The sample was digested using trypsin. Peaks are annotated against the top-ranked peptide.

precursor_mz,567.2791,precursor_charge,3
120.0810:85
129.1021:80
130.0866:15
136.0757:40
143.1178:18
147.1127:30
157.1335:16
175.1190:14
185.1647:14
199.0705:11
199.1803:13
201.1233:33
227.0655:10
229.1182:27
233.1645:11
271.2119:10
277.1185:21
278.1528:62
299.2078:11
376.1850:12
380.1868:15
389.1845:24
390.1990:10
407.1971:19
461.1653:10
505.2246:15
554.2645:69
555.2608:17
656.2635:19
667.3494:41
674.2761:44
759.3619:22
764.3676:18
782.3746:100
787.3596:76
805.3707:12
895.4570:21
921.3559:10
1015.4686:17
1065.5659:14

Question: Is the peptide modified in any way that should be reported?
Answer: None to report.

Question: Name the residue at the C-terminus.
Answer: K, that is, lysine.

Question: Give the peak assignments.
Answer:
y1 +K: 147.1127
y2 +M: 278.1528
y3 +E: 407.1971
y4 +F: 554.2645
y5 +L: 667.3494
y6 +D: 782.3746
y7 +I: 895.4570
y9 +GI: 1065.5659
b7: 805.3707
y1-H2O: 129.1021
y1-NH3: 130.0866
y3-H2O: 389.1845
y6-H2O: 764.3676
b2-H2O: 227.0655
b6-H2O: 674.2761
b7-H2O: 787.3596
b9-H2O: 1015.4686
internal ID-CO: 201.1233
internal ID: 229.1182
internal FE: 277.1185
internal KGI: 299.2078
internal DLF: 376.1850
internal LFE: 390.1990
Imm-F: 120.0810

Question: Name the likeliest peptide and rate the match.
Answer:
* EDDFKGIIDLFEMK (confident, 99%)